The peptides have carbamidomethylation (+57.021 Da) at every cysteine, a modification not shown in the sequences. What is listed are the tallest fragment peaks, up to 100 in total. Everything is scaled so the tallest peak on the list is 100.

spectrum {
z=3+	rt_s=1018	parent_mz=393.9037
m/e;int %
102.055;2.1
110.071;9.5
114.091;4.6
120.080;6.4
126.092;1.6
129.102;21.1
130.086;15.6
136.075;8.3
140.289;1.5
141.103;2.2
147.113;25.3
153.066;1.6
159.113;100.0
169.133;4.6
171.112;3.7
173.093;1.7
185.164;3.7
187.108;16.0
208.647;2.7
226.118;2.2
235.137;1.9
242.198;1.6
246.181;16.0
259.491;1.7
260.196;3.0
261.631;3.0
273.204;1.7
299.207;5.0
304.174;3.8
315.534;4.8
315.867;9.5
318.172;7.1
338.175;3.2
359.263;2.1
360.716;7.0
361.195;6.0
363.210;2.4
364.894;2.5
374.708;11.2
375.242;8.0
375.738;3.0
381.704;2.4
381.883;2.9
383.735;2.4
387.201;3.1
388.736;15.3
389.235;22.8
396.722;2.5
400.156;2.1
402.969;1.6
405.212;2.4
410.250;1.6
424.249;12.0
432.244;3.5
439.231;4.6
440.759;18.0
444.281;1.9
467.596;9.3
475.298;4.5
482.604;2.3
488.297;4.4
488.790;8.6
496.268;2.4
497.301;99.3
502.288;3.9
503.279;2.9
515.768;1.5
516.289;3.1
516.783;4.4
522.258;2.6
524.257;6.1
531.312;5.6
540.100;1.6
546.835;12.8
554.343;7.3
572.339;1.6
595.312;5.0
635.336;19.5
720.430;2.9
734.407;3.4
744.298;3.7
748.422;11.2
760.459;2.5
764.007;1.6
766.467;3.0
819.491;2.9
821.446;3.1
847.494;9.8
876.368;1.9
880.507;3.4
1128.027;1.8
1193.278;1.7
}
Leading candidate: SVLNNRHIVK (almost certain)
Chemical formula: C51H90N18O14
Theoretical neutral mass: 1178.6884 Da
Precursor error: +0.7 ppm
Intensity explained: 51%
Protein match: A-kinase anchor protein 8 (AKAP8, O43823)
Organism: Homo sapiens
Neutral mass: 1178.689 Da
Residues the ladder does not order: N5-H7
Peak assignments: 110.071 -> imm(H), 129.102 -> y(1)-H2O, 130.086 -> y(1)-NH3, 147.113 -> y(1), 159.113 -> a(2), 187.108 -> b(2), 246.181 -> y(2), 359.263 -> y(3), 364.894 -> y(9)³⁺, 383.735 -> y(6)²⁺, 432.244 -> y(7)-NH3²⁺, 440.759 -> y(7)²⁺, 488.790 -> y(8)-NH3²⁺, 497.301 -> y(8)²⁺, 546.835 -> y(9)²⁺, 766.467 -> y(6), 880.507 -> y(7)

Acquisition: The material is from Homo sapiens. Digest: trypsin. Frag. method: HCD.